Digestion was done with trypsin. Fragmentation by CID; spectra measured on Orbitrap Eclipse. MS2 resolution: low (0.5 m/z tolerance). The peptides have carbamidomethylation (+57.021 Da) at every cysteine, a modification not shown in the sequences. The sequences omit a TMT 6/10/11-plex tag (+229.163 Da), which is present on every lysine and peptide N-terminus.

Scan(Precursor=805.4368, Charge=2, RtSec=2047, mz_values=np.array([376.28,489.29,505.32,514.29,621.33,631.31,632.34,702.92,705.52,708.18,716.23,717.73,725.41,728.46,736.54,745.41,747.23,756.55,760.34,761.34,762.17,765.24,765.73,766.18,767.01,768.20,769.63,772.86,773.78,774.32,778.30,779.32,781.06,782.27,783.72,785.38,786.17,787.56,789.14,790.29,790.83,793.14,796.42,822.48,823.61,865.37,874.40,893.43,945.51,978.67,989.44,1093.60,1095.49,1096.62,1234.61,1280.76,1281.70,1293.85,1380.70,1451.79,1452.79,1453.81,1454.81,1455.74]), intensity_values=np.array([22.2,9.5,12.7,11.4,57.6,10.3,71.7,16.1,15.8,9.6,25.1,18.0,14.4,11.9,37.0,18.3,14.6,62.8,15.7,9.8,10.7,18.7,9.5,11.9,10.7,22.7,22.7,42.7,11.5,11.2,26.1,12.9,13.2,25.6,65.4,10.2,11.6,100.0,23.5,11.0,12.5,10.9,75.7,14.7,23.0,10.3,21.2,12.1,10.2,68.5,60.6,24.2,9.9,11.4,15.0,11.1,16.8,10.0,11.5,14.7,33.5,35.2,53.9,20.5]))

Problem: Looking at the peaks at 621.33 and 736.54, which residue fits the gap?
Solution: A gap of 115.21 fits aspartate (D), residue mass 115.03.

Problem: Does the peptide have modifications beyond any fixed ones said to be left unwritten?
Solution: No modifications to list.

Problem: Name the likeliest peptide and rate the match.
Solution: {"STVDLEDSSAK": "99%"}

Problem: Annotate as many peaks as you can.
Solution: 376.28 y1+ | 489.29 a3+ | 621.33 y4+ | 632.34 b4+ | 736.54 y5+ | 745.41 b5+ | 796.42 prec-H2O++ | 865.37 y6+ | 874.40 b6+ | 978.67 y7+ | 989.44 b7+ | 1093.60 y8+ | 1234.61 b10+ | 1293.85 y10+

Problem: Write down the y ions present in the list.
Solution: y1, y4, y5, y6, y7, y8 and y10.

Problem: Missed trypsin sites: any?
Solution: No missed cleavages.

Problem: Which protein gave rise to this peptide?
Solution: Biorientation of chromosomes in cell division protein 1-like 1 (Bod1l, E9Q6J5), residues 535 to 545.